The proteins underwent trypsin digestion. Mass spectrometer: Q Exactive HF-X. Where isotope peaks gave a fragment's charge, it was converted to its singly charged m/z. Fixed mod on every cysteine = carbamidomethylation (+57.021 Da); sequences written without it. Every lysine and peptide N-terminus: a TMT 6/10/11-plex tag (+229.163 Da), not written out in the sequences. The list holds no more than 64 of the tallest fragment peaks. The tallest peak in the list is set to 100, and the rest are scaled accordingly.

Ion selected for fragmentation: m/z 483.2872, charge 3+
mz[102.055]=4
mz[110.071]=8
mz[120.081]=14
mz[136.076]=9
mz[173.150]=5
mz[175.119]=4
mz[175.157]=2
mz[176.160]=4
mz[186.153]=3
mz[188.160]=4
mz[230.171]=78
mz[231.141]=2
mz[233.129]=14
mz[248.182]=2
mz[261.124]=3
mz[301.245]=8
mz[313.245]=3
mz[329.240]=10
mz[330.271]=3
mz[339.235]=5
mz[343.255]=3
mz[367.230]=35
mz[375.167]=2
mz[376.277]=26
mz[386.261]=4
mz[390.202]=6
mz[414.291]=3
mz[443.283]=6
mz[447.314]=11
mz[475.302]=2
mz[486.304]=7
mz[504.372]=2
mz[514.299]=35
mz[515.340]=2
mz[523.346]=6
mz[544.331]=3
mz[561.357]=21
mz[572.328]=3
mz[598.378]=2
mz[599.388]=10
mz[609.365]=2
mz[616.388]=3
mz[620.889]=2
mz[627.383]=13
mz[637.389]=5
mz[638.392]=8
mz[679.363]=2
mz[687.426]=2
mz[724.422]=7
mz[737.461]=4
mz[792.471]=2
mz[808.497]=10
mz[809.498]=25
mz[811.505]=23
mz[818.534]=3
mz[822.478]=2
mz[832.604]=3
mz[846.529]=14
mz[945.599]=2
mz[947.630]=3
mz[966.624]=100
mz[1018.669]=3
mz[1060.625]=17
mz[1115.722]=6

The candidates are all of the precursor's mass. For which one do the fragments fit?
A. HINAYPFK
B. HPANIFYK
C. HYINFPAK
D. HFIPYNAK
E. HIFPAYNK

Answer: D
Totals of matched b and y ions: 3 for A, 2 for B, 3 for C, 6 for D and 4 for E.

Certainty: firm, 99%
Ions assigned: Imm-H = 110.071; Imm-F = 120.081; Imm-Y = 136.076; whole tag = 230.171; a1+ = 339.235; b1+ = 367.230; internal PYN = 375.167; y1+ = 376.277; y2+ = 447.314; a2+ = 486.304; b2+ = 514.299; y3-NH3+ = 544.331; y3+ = 561.357; a3+ = 599.388; b3+ = 627.383